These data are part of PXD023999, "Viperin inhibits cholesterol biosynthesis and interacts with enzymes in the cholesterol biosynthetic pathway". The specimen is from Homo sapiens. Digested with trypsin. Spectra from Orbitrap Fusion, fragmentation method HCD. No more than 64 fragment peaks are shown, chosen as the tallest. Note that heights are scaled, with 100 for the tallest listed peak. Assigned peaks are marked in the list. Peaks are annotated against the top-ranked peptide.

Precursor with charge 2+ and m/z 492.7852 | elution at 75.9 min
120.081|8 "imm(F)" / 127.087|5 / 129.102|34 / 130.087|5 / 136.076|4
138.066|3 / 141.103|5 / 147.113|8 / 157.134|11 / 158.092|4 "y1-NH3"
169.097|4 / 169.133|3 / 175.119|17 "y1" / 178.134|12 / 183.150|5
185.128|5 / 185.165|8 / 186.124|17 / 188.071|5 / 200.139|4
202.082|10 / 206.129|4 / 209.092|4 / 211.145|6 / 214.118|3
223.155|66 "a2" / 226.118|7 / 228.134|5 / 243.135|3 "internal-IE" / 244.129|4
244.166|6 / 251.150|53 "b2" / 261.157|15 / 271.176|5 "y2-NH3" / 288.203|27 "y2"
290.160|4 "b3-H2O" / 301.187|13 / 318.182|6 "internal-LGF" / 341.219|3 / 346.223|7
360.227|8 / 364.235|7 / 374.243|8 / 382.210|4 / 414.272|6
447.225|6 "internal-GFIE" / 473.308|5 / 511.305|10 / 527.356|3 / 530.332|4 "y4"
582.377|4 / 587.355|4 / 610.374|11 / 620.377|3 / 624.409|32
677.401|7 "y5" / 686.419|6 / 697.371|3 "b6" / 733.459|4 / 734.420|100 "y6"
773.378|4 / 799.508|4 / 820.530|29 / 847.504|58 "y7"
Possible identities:
- HLGFIEIR, probability 0.99
Modified residues: none
Chemical formula: C46H73N13O11
Error: +0.6 ppm
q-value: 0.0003
From protein: Putative RNA-binding protein Luc7-like 2 (LUC7L2, Q9Y383)
Taxon: Homo sapiens
Peptide ends: one end was not made by the enzyme